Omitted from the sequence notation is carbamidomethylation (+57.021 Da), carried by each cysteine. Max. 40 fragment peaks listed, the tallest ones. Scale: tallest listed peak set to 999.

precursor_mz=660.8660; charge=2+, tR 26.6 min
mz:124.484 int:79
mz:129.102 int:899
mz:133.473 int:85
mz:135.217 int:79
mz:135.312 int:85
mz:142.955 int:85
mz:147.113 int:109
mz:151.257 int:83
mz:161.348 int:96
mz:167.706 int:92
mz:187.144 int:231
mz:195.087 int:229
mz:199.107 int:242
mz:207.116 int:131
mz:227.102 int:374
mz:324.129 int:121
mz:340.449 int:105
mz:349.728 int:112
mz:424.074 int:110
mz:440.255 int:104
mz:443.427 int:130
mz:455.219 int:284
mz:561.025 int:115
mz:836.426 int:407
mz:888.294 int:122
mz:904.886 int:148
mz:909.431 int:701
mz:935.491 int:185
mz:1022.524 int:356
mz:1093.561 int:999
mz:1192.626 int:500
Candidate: KVASVTW(+3.99)EQIR 0.80
Observed mass: 1319.717 Da
Peaks accounted for:
836.426,y6
935.491,y7
1022.524,y8
1093.561,y9
1192.626,y10

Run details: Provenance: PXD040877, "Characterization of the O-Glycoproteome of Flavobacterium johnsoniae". The origin of the sample is Flavobacterium johnsoniae UW101. Sample details: strain: UW101; extract: SDS-PAGE gel bands, trypsin digest. The peptides come from proteins digested with trypsin. Measurements were performed with Orbitrap Fusion Lumos as the instrument.